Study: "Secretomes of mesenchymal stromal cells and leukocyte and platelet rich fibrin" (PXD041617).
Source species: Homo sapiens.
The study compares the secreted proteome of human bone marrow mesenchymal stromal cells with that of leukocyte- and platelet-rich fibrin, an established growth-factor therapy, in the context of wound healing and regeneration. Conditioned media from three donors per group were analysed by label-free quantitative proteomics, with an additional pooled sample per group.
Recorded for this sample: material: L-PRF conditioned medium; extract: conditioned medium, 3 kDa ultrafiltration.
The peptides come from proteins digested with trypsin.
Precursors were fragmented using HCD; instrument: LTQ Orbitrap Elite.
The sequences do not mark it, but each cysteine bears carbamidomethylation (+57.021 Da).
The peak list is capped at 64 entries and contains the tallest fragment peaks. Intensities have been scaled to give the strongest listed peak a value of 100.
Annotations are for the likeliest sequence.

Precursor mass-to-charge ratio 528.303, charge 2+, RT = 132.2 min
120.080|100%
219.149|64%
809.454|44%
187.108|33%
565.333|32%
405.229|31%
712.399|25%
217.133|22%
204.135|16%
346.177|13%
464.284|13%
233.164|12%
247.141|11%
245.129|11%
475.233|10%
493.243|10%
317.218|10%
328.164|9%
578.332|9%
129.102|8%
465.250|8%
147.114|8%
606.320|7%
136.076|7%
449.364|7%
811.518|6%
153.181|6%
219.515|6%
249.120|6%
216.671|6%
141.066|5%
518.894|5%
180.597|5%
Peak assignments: 147.114 y1, 204.135 y2, 317.218 y3, 464.284 y4, 565.333 y5, 712.399 y6, 809.454 y7, 405.229 y7^2+, 247.141 b2, 129.102 y1-18, 187.108 y2-17, 219.149 a2, 217.133 int FP-28, 245.129 int FP, 328.164 int PFT-18, 346.177 int PFT, 493.243 int FPFT, 120.080 Imm-F
Top hit: VFPFTFLGK, 99%
Mods: none
Elemental formula: C55H78N10O11
Monoisotopic mass: 1054.5852 Da
Explained intensity: 81%
Cleavages seen: 7 of 8
From protein: Matrix metalloproteinase-9 (MMP9, P14780)
Position in protein: 348-356
Termini: one end was not made by the enzyme
Residues whose order the peaks leave open: V1-F2